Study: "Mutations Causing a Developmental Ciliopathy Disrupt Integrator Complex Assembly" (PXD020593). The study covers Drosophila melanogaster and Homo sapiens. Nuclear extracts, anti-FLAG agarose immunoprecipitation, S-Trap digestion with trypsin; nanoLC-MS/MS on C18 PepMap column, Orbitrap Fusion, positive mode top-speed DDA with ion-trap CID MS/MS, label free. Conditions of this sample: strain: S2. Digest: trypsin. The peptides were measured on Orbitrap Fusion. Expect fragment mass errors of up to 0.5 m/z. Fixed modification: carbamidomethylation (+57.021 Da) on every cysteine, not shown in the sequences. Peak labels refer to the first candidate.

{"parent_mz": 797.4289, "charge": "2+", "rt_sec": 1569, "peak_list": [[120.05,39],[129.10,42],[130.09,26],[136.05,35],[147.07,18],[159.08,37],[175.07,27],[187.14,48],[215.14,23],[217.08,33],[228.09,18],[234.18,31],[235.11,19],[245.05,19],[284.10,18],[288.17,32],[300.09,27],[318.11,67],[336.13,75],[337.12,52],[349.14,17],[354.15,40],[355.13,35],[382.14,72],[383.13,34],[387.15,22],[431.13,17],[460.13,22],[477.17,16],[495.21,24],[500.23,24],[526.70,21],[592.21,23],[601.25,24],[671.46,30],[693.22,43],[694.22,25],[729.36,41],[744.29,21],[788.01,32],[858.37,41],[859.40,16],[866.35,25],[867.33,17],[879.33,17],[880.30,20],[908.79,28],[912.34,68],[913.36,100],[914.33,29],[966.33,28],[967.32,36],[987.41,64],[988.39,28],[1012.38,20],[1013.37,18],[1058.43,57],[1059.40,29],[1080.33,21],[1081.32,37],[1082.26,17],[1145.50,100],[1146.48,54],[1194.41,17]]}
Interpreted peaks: y1 +R (175.07), y2 +L (288.17), y3 +V (387.15), y4 +L (500.23), y6 +TQ (729.36), y7 +E (858.37), y8 +E (987.41), y9 +A (1058.43), y10 +S (1145.50), b3 +FST (336.13), b9 (966.33), b2-18 (217.08), b3-18 (318.11), b4-18 (431.13), precursor-18^2 (788.01), y7 M+1 (859.40), y8 M+1 (988.39), y9 M+1 (1059.40), y10 M+1 (1146.48)
Putative peptide: FSTLSAEETQLVLR (99%)
Modifications: none; Calculated monoisotopic mass: 1592.8410 Da; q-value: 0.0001; Protein: Bromodomain containing 7/9 (Brd7-9, Q9VLX2); Taxon: Drosophila melanogaster; Observed mass: 1592.843 Da; Stretches of unproven order: F1-T3